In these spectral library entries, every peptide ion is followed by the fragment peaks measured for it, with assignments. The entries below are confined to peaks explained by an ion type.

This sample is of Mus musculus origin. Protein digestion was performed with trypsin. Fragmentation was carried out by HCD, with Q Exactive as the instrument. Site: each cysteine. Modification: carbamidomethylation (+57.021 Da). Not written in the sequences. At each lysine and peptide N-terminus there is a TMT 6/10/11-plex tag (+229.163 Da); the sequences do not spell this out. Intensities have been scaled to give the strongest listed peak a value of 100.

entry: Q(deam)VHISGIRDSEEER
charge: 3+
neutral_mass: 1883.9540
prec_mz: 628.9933
peaks:
- {Mz: 175.119, h: 100, assignment: "y1"}
- {Mz: 304.162, h: 89, assignment: "y2"}
- {Mz: 230.171, h: 75, assignment: "whole tag"}
- {Mz: 359.213, h: 73, assignment: "b1"}
- {Mz: 110.072, h: 70, assignment: "imm H"}
- {Mz: 595.341, h: 61, assignment: "b3"}
- {Mz: 458.282, h: 59, assignment: "b2"}
- {Mz: 298.174, h: 36, assignment: "b3^2"}
- {Mz: 649.280, h: 35, assignment: "y5"}
- {Mz: 331.219, h: 23, assignment: "a1"}
- {Mz: 158.093, h: 20, assignment: "y1-17"}
- {Mz: 112.087, h: 19, assignment: "imm R-17"}
- {Mz: 433.205, h: 16, assignment: "y3"}
- {Mz: 567.346, h: 15, assignment: "a3"}
- {Mz: 426.743, h: 15, assignment: "b6^2"}
- {Mz: 430.287, h: 15, assignment: "a2"}
- {Mz: 726.887, h: 13, assignment: "b11^2"}
- {Mz: 791.409, h: 13, assignment: "b12^2"}
- {Mz: 223.156, h: 12, assignment: "internal-HI-28"}
- {Mz: 764.306, h: 12, assignment: "y6"}
- {Mz: 237.135, h: 12, assignment: "internal-VH"}
- {Mz: 618.850, h: 11, assignment: "b9^2"}
- {Mz: 1160.526, h: 11, assignment: "y10-17"}
- {Mz: 287.136, h: 11, assignment: "y2-17"}
- {Mz: 417.738, h: 11, assignment: "b6-18^2"}
- {Mz: 102.056, h: 10, assignment: "imm E"}
- {Mz: 855.931, h: 10, assignment: "b13^2"}
- {Mz: 398.232, h: 9, assignment: "b5^2"}
- {Mz: 708.424, h: 9, assignment: "b4"}
- {Mz: 763.881, h: 9, assignment: "y13^2"}
- {Mz: 338.182, h: 8, assignment: "internal-HIS"}
- {Mz: 251.150, h: 7, assignment: "internal-HI"}
Conf.: near certain, 99%